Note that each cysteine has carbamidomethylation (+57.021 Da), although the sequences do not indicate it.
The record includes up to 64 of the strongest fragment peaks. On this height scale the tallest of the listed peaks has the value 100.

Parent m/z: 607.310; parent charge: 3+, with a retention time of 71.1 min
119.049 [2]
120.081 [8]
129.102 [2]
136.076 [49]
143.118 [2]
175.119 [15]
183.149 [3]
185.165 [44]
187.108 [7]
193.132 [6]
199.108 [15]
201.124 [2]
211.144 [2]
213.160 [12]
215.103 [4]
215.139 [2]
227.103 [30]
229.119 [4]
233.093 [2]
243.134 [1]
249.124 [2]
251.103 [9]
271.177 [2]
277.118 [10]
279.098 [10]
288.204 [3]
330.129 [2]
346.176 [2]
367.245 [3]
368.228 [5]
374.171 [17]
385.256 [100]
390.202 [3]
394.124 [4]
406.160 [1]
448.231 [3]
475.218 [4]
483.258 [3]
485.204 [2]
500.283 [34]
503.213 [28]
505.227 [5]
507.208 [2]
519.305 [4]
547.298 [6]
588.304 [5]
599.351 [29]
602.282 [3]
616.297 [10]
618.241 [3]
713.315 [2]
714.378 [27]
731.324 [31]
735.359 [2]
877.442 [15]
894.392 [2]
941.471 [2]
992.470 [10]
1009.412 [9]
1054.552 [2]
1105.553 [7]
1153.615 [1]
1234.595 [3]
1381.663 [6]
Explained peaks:
| m/z | ion |
|---|---|
| 120.081 | imm(F) |
| 136.076 | imm(Y) |
| 175.119 | y_1 |
| 183.149 | int(IP-CO) |
| 185.165 | a_2 |
| 187.108 | int(DV-CO) |
| 193.132 | y_3 2+ |
| 199.108 | int(PE-CO) |
| 201.124 | int(LD-CO) |
| 211.144 | int(IP) |
| 213.160 | b_2 |
| 215.103 | int(DV) |
| 215.139 | int(EL-CO) |
| 227.103 | int(PE) |
| 229.119 | int(LD) |
| 243.134 | int(EL) |
| 249.124 | int(EF-CO) |
| 251.103 | int(DY-CO) |
| 271.177 | y_2-NH3 |
| 277.118 | int(EF) |
| 279.098 | int(DY) |
| 288.204 | y_2 |
| 330.129 | int(DVD) |
| 367.245 | y_3-H2O |
| 368.228 | y_3-NH3 |
| 374.171 | int(PEF) |
| 385.256 | y_3 |
| 390.202 | int(FEL) |
| 394.124 | int(DYD) |
| 406.160 | int(EFE) |
| 483.258 | y_4-NH3 |
| 500.283 | y_4 |
| 503.213 | int(PEFE) |
| 505.227 | int(FELD) |
| 507.208 | int(LDYD) |
| 599.351 | y_5 |
| 616.297 | int(PEFEL) |
| 714.378 | y_6 |
| 731.324 | int(PEFELD) |
| 877.442 | y_7 |
| 992.470 | y_8 |
| 1105.553 | y_9 |
| 1234.595 | y_10 |
| 1381.663 | y_11 |
Candidates, best first:
1. VIPEFELDYDVDPIR, high
Explained intensity: 91% | Bond coverage: 12 of 14 | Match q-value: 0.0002 | Neutral mass: 1818.908 Da | Residues the ladder does not order: V1-I2, P3-E4

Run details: Digestion was done with trypsin. Instrument: Orbitrap Exploris 480, HCD.